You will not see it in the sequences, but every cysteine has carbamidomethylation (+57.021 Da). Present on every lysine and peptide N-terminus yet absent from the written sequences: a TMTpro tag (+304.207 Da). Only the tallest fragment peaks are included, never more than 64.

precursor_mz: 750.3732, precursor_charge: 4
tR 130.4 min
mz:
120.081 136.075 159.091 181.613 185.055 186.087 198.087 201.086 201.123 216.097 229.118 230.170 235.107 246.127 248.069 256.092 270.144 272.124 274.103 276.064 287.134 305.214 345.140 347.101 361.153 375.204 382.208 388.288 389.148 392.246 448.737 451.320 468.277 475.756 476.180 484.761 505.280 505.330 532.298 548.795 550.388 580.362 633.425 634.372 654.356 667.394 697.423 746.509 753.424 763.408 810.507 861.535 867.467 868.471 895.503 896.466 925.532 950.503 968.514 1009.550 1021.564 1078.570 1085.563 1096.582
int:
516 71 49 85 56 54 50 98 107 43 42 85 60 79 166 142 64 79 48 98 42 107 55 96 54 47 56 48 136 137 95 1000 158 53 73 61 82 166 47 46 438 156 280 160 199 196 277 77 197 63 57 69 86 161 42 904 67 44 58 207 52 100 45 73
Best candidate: SIEDFISCLDSAAEACDIM(+15.99)VK [0.99]
PTMs: oxidation on M19
Theoretical neutral mass: 2997.4630 Da
Error: +0.2 ppm
Backbone bonds with an ion: 12 of 20
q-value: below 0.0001
Organism: Homo sapiens
Neutral mass: 2997.464 Da
Interpreted peaks: y1 (451.32); b5 (896.47); immonium F (120.08); y2 (550.39); y3-CH4SO (633.43); y3 (697.42); b6 (1009.55); internal SC (248.07); b2 (505.33); a5 (868.47); b3 (634.37); internal DSA-H2O (256.09); b1 (392.25); internal CLD (389.15); internal IS (201.12); cleaved tag (305.21); b7-H2O (1078.57); internal AE (201.09); internal CD (276.06); internal ACD (347.10); internal AAE (272.12); y4-CH4SO (746.51); b7 (1096.58); internal SCLD (476.18); y5-CH4SO (861.54); y5 (925.53); y4 (810.51); internal DSAA (345.14); internal ISC (361.15); y6-CH4SO (1021.56); internal DSA (274.10); y6 (1085.56); internal LD (229.12)

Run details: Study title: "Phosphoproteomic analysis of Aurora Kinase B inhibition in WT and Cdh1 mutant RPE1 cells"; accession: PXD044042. Sample organism: Homo sapiens. Recorded for this sample: strain: RPE1; material: cells; tmt mix: wild type and Cdh1 mutant, barasertib and untreated. The proteins underwent trypsin digestion. Mass spectrometer: Orbitrap Eclipse. Fragmentation method: HCD.